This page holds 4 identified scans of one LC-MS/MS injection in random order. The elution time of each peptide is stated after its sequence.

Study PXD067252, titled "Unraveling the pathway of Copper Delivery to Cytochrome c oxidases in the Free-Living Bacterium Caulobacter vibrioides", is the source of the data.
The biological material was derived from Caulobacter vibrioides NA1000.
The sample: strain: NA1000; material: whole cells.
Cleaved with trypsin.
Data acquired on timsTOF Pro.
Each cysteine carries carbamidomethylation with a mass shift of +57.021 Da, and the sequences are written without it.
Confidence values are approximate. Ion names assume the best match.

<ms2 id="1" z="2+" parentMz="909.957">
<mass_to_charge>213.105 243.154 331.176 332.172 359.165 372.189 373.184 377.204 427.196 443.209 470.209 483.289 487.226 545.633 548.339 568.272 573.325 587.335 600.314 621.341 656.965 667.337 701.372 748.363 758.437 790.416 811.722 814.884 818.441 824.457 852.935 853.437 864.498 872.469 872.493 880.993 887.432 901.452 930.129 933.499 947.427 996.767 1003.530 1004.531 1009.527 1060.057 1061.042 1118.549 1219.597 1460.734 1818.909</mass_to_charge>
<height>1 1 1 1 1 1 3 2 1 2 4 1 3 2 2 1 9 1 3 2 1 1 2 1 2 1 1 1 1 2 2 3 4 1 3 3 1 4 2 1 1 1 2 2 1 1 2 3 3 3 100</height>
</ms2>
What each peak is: 377.204 y3 | 573.325 y5 | 758.437 y7 | 872.493 y8 | 1003.530 y9 | 1118.549 y10 | 1219.597 y11 | 1460.734 y13 | 852.935 y15^2 | 359.165 b4 | 487.226 b5 | 600.314 b6 | 701.372 b7 | 947.427 b9 | 470.209 b5-17 | 331.176 a4 | 901.452 precursor-17^2 | 1818.909 precursor | 373.184 internal PFQ | 853.437 y15^2 13C | 1004.531 y9 13C
Proposed peptides:
1. GGPFQLTDMNGKPVTEK [high, 99%]
RT: 35.7 min

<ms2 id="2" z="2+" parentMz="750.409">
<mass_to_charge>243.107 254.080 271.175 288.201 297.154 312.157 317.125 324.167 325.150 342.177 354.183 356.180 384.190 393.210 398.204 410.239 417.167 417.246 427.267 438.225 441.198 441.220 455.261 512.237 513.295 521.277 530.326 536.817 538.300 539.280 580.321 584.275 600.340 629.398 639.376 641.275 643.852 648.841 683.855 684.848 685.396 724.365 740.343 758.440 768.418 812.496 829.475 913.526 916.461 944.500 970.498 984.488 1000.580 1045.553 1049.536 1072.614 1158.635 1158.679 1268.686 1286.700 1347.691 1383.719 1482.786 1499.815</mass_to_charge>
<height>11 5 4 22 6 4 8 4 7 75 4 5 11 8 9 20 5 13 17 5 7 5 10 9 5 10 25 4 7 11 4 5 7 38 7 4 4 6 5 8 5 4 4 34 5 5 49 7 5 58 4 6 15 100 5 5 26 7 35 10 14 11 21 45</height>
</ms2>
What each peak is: 288.201 y2 | 417.246 y3 | 530.326 y4 | 629.398 y5 | 758.440 y6 | 829.475 y7 | 944.500 y8 | 1045.553 y9 | 1158.635 y10 | 1286.700 y11 | 643.852 y11^2 | 342.177 b3 | 455.261 b4 | 271.175 y2-17 | 1268.686 y11-18 | 1383.719 y12-17 | 324.167 b3-18 | 325.150 b3-17 | 538.300 b5-18 | 539.280 b5-17 | 724.365 b7-18 | 427.267 a4 | 1499.815 precursor | 243.107 internal NQ
Proposed peptides:
1. VNQLTDAEVLQ[+0.9840]IR [high, 99%]
RT: 37.5 min

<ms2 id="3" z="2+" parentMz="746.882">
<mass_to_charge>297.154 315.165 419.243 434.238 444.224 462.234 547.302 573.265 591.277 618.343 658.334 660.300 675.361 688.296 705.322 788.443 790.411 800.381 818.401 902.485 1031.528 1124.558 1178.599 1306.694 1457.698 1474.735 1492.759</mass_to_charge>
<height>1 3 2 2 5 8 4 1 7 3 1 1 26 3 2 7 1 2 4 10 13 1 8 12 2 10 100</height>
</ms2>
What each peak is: 419.243 y3 | 547.302 y4 | 618.343 y5 | 675.361 y6 | 788.443 y7 | 902.485 y8 | 1031.528 y9 | 1178.599 y10 | 1306.694 y11 | 315.165 b3 | 462.234 b4 | 591.277 b5 | 705.322 b6 | 818.401 b7 | 658.334 y6-17 | 297.154 b3-18 | 444.224 b4-18 | 573.265 b5-18 | 688.296 b6-17 | 434.238 a4 | 790.411 a7 | 1492.759 precursor
Proposed peptides:
1. ADKFENLGAQMIR [high, 99%]
RT: 41.8 min

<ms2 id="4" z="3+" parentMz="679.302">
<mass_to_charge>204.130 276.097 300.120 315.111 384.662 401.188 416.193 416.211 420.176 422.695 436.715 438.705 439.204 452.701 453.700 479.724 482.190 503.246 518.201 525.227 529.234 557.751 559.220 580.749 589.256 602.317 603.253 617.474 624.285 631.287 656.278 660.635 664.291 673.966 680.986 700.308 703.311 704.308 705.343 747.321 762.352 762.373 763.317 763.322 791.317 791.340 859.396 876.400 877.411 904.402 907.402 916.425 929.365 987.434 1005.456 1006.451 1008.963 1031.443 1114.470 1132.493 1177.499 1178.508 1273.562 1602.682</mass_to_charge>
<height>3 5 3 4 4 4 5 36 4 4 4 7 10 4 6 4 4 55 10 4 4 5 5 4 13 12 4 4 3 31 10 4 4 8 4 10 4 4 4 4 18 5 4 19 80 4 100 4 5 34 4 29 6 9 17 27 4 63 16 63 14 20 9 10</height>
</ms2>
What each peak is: 204.130 y2 | 416.211 y4 | 503.246 y5 | 602.317 y6 | 762.352 y7 | 859.396 y8 | 916.425 y9 | 1031.443 y10 | 1132.493 y11 | 703.311 y13^2 | 518.201 b4 | 631.287 b5 | 791.317 b6 | 904.402 b7 | 452.701 b7^2 | 1005.456 b8 | 1177.499 b10 | 589.256 b10^2 | 1114.470 y11-18 | 557.751 y11-18^2 | 987.434 b8-18 | 580.749 b10-17^2 | 1602.682 b14-18 | 763.322 a6 | 300.120 internal SPD | 315.111 internal GPC | 1178.508 b10 13C
Proposed peptides:
1. MDRDICITN[+0.9840]GPCVSPDGK [high, 99%]
RT: 29.3 min